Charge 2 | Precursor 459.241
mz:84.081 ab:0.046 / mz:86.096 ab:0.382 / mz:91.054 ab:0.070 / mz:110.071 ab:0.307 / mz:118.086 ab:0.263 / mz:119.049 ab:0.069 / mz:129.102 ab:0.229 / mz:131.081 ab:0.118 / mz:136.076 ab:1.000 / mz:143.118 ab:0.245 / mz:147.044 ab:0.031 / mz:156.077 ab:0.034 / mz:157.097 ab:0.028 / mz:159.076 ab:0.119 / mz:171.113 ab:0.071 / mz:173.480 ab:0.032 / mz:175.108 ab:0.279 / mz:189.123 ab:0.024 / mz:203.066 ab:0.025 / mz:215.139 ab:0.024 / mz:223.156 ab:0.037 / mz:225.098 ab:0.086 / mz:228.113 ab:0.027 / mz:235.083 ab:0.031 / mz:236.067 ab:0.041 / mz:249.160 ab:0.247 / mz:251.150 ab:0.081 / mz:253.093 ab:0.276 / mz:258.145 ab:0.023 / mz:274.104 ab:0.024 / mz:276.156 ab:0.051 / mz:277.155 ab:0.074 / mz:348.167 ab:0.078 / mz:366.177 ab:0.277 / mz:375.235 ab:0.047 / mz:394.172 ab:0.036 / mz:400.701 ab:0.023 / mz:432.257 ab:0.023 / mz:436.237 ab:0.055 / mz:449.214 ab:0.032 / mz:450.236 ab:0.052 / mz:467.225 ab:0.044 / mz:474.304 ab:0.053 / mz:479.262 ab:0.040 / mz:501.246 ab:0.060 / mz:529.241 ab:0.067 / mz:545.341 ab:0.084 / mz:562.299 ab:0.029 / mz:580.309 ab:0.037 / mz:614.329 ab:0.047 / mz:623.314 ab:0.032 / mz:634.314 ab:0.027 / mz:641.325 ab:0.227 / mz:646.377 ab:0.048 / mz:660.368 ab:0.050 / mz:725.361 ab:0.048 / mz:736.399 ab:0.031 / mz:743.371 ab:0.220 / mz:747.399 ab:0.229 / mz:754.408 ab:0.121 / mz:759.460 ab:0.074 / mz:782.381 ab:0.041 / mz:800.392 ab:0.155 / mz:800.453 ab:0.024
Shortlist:
- YLDHLTGV [99%]
Modified residues: none
Chemical formula: C42H64N10O13
Calculated monoisotopic mass: 916.4654 Da
Intensity explained: 71%
Bonds covered: 6 of 7
Peak annotations: 86.096 is L/I immonium | 110.071 is H immonium | 118.086 is y1 | 131.081 is int TG-CO | 136.076 is Y immonium | 157.097 is y2-H2O | 159.076 is int TG | 175.108 is y2 | 215.139 is int LT | 223.156 is int HL-CO | 225.098 is int DH-CO | 249.160 is a2 | 251.150 is int HL | 253.093 is int DH | 258.145 is y3-H2O | 276.156 is y3 | 277.155 is b2 | 366.177 is int LDH | 400.701 is b7²⁺ | 450.236 is parent-H2O²⁺ | 467.225 is int DHLT | 479.262 is int LDHL | 501.246 is a4 | 529.241 is b4 | 623.314 is y6-H2O | 641.325 is y6 | 725.361 is b6-H2O | 736.399 is y7-H2O | 743.371 is b6 | 754.408 is y7 | 782.381 is b7-H2O | 800.392 is b7

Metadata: Sample source (organism): Homo sapiens. The workflow contained no protease digestion step. Recorded with HCD fragmentation (instrument: Orbitrap Fusion).